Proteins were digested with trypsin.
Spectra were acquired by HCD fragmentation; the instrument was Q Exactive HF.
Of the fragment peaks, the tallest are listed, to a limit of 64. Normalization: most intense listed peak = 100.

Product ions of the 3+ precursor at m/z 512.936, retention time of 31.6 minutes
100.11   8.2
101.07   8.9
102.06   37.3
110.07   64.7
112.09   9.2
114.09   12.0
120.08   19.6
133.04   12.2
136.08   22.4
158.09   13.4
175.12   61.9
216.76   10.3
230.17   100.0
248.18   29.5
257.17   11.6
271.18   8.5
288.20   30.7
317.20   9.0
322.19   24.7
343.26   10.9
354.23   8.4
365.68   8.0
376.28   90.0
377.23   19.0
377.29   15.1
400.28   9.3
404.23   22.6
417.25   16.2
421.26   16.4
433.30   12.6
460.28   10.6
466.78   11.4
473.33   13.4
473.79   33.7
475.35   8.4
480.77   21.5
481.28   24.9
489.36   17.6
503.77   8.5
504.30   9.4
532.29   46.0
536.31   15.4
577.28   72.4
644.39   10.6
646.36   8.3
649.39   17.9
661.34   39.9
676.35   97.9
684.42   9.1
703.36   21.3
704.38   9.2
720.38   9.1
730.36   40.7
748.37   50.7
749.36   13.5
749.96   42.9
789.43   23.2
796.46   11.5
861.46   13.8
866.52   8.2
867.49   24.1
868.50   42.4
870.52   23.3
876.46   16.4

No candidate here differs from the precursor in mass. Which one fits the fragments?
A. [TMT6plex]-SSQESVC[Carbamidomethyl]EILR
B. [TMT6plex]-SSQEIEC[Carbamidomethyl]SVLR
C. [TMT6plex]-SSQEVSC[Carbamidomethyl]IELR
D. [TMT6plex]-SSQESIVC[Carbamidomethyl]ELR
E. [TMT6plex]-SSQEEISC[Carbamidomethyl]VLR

[TMT6plex]-SSQESIVC[Carbamidomethyl]ELR, option D. Matched b and y ions per candidate: 9 for A, 7 for B, 8 for C, 13 for D and 7 for E.

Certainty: confident
Peaks accounted for: 101.07 -> Imm-Q, 102.06 -> Imm-E, 112.09 -> Imm-R-NH3, 133.04 -> Imm-C(cam), 158.09 -> y1-NH3, 175.12 -> y1, 230.17 -> cleaved tag, 271.18 -> y2-NH3, 288.20 -> y2, 317.20 -> b1, 404.23 -> b2, 417.25 -> y3, 504.30 -> a3, 532.29 -> b3, 577.28 -> y4, 661.34 -> b4, 676.35 -> y5, 720.38 -> a5, 730.36 -> b5-H2O, 748.37 -> b5, 789.43 -> y6, 861.46 -> b6, 876.46 -> y7